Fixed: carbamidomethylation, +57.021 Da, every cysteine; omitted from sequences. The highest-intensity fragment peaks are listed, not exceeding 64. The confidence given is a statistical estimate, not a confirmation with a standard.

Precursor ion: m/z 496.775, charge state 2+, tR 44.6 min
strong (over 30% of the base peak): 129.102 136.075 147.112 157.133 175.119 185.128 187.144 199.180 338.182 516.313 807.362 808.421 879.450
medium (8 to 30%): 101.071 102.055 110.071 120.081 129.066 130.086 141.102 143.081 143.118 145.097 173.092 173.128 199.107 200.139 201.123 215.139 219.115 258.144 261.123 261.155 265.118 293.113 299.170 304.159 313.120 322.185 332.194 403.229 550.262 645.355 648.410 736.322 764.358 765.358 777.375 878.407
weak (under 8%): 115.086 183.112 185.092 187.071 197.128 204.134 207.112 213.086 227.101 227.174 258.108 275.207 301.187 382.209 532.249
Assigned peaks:
mz,ion
147.112,y1 +K
204.134,y2 +G
261.155,y3 +G
332.194,y4 +A
403.229,y5 +A
516.313,y6 +I
645.355,y7 +E
808.421,y8 +Y
879.450,y9 +A
185.128,b2 +IA
129.102,y1-H2O
130.086,y1-NH3
157.133,a2
101.071,internal AG-CO
115.086,internal AA-CO
129.066,internal AG
143.081,internal AA
265.118,internal YE-CO
293.113,internal YE
102.055,imm E
136.075,imm Y
Candidate: IAYEIAAGGK
Est. probability: 99%
Competing matches: none
Mods: none
Molecular formula: C45H73N11O14
Theoretical neutral mass: 991.5338 Da
Explained intensity: 54%
Cleavages seen: 9 of 9
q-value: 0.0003

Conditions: Sample origin: Marchantia polymorpha. Experimental condition: run type: fraction series; material: thallus with rhizoids; pooled conditions: Tak-1, Tak-2, Mpfer-1, Mpmri-1; extract: strong cation exchange fractionation; fraction: SCX fraction 6. The digestion used trypsin. MS instrument: Q Exactive Plus | fragmentation: HCD.